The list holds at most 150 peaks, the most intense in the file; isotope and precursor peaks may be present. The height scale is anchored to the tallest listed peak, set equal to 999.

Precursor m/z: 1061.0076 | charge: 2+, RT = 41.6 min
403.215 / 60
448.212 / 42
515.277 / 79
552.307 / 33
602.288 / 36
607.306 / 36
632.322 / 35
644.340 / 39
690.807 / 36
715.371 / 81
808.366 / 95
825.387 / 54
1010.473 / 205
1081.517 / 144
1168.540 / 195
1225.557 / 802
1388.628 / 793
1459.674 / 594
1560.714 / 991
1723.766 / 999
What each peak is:
| m/z | ion |
|---|---|
| 825.387 | y(6) |
| 1010.473 | y(8) +GQ |
| 1081.517 | y(9) +A |
| 1225.557 | y(11) +GS |
| 1388.628 | y(12) +Y |
| 1459.674 | y(13) +A |
| 1560.714 | y(14) +T |
| 1723.766 | y(15) +Y |
| 1168.540 | b(12) |
| 808.366 | y(6)-17 |
| 644.340 | b(6)-18 |
| 715.371 | b(7)-18 |
Best match: GNLLYTAYGSAGQW[Dioxidation]GLFDR
Estimated confidence: fairly confident
Modifications: dioxidation on W14
Formula: C96H137N25O30
Theoretical neutral mass: 2119.9963 Da
Precursor neutral mass: 2120.001 Da

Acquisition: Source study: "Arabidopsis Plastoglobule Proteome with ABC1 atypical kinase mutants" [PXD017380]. The sample was sourced from Arabidopsis thaliana. Conditions of this sample: strain: Col-0; time: 2.5 weeks growth; medium: soil, 16 hour photoperiod. The protease used was trypsin. The experiment used Q Exactive as its mass spectrometer.